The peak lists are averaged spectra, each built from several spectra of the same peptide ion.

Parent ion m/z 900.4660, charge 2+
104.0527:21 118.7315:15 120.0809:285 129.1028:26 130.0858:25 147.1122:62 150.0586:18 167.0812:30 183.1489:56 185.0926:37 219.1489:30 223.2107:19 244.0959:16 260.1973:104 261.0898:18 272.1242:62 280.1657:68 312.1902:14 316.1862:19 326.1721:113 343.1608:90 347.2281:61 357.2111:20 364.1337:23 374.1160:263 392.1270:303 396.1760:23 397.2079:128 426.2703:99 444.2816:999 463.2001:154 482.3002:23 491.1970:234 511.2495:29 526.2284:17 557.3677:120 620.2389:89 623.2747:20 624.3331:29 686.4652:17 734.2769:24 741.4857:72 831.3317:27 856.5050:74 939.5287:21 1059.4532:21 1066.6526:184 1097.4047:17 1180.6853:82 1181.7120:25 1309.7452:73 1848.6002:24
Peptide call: C(+39.99)TFVENPLDALIPSLK
Reliability: 99%
Modified residues: cyclised carbamidomethylation on C1
Calculated monoisotopic mass: 1798.9175 Da
Matched intensity: 86%
Cleavages seen: 12 of 15
Protein match: Histidine-binding periplasmic protein (hisJ, P0AEU0)
Residues: 67-82
Fragment matches:
imm F: 120.0809
y1-H2O: 129.1028
y1-NH3: 130.0858
y1: 147.1122
int PS-H2O: 167.0812
int PS: 185.0926
int EN: 244.0959
y2: 260.1973
int PLD: 326.1721
int VEN: 343.1608
y3: 347.2281
a3: 364.1337
b3-H2O: 374.1160
b3: 392.1270
int PLDA: 397.2079
y4-H2O: 426.2703
y4: 444.2816
a4: 463.2001
b4: 491.1970
y5: 557.3677
b5: 620.2389
b6: 734.2769
y7: 741.4857
b7: 831.3317
y8: 856.5050
b9: 1059.4532
y10: 1066.6526
y11: 1180.6853
y12: 1309.7452

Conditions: The biological material was derived from Escherichia coli. Fragmentation used: HCD.